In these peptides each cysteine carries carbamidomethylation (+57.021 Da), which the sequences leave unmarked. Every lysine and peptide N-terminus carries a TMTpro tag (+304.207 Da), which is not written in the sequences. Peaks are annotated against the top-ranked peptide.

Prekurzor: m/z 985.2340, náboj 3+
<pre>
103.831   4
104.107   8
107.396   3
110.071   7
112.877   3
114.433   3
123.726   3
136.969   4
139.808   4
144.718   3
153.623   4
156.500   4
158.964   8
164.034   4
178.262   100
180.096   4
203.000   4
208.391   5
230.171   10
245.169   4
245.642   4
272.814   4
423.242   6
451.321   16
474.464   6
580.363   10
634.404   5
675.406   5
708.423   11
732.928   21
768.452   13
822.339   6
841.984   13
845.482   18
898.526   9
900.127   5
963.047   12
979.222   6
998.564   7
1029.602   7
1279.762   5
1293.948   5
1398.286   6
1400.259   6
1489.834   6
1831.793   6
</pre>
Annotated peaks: 732.928 b7++; 845.482 y4; 451.321 y1; 841.984 b9++; 768.452 b8++; 963.047 b11++; 708.423 y3; 580.363 y2; 898.526 b10++; 110.071 imm. H; 998.564 b12++; 1029.602 y6; 979.222 p-H2O+++; 1489.834 y10; 423.242 y4++; 675.406 b3
Possible peptides:
- EIQEKLDAFIEALHQEK [confident, 99%]
PTMs: only the fixed ones; Formula: C115[13C]21H220N26[15N]6O39; Precursor mass error: +2.0 ppm; Explained intensity: 41%; Cleavages seen: 11 of 16; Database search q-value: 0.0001; Stretches of unproven order: E1-Q3, E4-D7

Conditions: The sample comes from Mus musculus. Recorded for this sample: material: heart. enzyme=trypsin. The peptide ions were fragmented by HCD; the mass spectrometer was Orbitrap Fusion Lumos.